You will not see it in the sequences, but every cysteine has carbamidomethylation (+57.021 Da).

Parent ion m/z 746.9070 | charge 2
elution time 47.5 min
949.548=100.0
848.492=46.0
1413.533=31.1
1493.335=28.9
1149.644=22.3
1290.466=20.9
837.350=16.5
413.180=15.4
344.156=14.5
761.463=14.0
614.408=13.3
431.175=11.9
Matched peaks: y5 614.41 | y6 761.46 | y7 848.49 | y8 949.55 | y10 1149.64 | b4 431.18
Candidate sequences:
1. DVESLTSFLNLVR: 99%
Modified residues: none
Calculated monoisotopic mass: 1491.7933 Da
Mass error: +4.1 ppm
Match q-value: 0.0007
Precursor neutral mass: 1491.799 Da
Order not fixed by the main ion series: D1-E3, L9-R13

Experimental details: The sample comes from Arabidopsis thaliana. Experimental condition: material: rosette leaf, StrepTactin affinity eluate. The proteins underwent trypsin digestion. The measurements were made on Q Exactive.